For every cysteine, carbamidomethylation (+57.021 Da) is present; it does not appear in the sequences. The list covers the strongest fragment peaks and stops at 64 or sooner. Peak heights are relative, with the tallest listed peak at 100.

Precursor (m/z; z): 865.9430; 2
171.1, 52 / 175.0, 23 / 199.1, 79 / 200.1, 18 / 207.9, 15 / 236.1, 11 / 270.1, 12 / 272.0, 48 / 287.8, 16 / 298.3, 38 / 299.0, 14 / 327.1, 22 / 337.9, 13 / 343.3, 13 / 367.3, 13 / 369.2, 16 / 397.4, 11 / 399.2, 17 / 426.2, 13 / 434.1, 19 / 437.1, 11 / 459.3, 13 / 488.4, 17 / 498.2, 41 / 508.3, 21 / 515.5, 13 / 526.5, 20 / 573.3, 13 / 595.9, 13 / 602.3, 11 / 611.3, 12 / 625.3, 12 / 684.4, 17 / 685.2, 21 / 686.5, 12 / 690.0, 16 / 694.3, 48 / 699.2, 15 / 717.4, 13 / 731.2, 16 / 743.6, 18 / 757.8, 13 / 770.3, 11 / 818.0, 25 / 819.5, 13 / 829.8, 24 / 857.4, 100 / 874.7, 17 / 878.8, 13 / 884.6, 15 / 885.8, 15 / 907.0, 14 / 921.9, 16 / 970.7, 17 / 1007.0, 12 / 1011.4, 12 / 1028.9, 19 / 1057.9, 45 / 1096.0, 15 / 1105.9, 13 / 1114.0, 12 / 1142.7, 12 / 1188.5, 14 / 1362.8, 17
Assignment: VVVASSMSIYGEGLYR
Match confidence: firm
Modified residues: none; Molecular formula: C77H123N19O24S; Intensity explained: 33%; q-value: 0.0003; Residues the ladder does not order: G11-E12, G13-Y15
Peak assignments:
* 175.0 = y1
* 508.3 = y4
* 694.3 = y6
* 970.7 = y8
* 1057.9 = y9
* 1188.5 = y10
* 1362.8 = y12
* 717.4 = y13++
* 199.1 = b2
* 298.3 = b3
* 369.2 = b4
* 874.7 = b9
* 171.1 = a2
* 270.1 = a3
* 515.5 = a6

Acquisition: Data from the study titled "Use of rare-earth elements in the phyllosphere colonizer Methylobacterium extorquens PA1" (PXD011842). Taxon: Methylorubrum extorquens PA1. Sample conditions: strain: PA1; material: bacterial cells. Protein cleavage by trypsin. Spectra were acquired by HCD fragmentation; the instrument was Orbitrap Fusion. Fragment tolerance: 0.5 m/z.